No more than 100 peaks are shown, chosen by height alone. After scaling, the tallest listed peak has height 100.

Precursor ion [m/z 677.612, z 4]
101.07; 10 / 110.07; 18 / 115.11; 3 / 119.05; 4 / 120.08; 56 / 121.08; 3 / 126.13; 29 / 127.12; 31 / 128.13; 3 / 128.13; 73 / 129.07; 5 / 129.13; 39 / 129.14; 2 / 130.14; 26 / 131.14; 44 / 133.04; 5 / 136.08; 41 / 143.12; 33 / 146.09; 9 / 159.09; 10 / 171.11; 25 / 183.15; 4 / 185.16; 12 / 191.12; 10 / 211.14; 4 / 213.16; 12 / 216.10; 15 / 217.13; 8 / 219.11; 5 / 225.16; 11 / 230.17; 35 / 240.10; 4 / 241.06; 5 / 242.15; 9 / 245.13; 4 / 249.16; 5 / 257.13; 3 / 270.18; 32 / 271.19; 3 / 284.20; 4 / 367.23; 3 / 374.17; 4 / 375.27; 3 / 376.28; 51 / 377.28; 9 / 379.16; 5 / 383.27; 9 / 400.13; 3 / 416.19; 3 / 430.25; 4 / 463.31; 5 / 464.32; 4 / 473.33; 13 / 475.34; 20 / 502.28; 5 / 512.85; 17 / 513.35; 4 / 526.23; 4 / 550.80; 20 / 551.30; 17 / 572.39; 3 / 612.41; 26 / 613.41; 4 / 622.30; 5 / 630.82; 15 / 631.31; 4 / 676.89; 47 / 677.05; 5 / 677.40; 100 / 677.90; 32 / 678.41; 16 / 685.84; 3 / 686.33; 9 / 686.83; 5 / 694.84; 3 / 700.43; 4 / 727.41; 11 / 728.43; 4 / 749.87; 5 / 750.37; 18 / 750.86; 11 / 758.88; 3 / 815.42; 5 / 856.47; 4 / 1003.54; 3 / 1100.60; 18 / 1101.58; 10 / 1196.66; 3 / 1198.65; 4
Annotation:
y(1) +K[TMT6plex] 376.28
y(2) +V 475.34
y(3) +H 612.41
y(5) +ED 856.47
y(6) +F 1003.54
y(6)(2+) 502.28
y(7) +P 1100.60
y(7)(2+) 550.80
y(8)(2+) +C[Carbamidomethyl] 630.82
y(9)(2+) +Q 694.84
y(10)(2+) +Q 758.88
y(11)(2+) +L 815.42
b(2) +GL 171.11
b(3) +V 270.18
b(4) +L 383.27
b(7) +VAF 700.43
y(8)-NH3(2+) 622.30
y(9)-H2O(2+) 685.84
y(9)-NH3(2+) 686.33
y(10)-H2O(2+) 749.87
y(10)-NH3(2+) 750.37
b(5)-H2O 464.32
a(2) 143.12
internal-LV-CO 185.16
internal-AF-CO 191.12
internal-LV 213.16
internal-SQ 216.10
internal-PF-CO 217.13
internal-AF 219.11
internal-LQ 242.15
internal-PF 245.13
internal-QQ 257.13
internal-LVA 284.20
internal-PFE 374.17
internal-SQY 379.16
internal-FSQY 526.23
immonium Q 101.07
immonium H 110.07
immonium F 120.08
immonium C(cam) 133.04
immonium Y 136.08
tag ion 230.17
reporter ion 126.13
reporter ion 127.12
reporter ion 128.13
reporter ion 128.13
reporter ion 129.13
reporter ion 129.14
reporter ion 130.14
reporter ion 131.14
immonium F M+1 121.08
b(3) M+1 271.19
y(1) M+1 377.28
y(7)(2+) M+1 551.30
y(3) M+1 613.41
y(9)-NH3(2+) M+1 686.83
Candidates, best first:
- GLVLVAFSQYLQQC[Carbamidomethyl]PFEDHVK[TMT6plex] - 99%
Mods: carbamidomethylation on C14 and a TMT 6/10/11-plex tag on K21; Chemical formula: C122[13C]4H192N29[15N]O34S; Calculated monoisotopic mass: 2706.4042 Da; Explained intensity: 70%; Cleavages seen: 14 of 20; Species: Felis catus; Neutral mass: 2706.419 Da; Residues whose order the peaks leave open: G1-L2, V5-F7, S8-Y10, E17-D18

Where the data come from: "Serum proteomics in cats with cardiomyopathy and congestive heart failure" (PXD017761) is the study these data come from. The sample was taken from Felis catus. The study looks for serum protein biomarkers of feline primary cardiomyopathy with congestive heart failure. Serum from cats with cardiomyopathy and congestive heart failure, cats with asymptomatic cardiomyopathy and healthy cats was compared by TMT-based quantitative proteomics. Each run is a TMT sixplex pool of five samples plus a pooled internal standard. Sample conditions: material: serum. Cleavage enzyme: trypsin. The instrument was Q Exactive.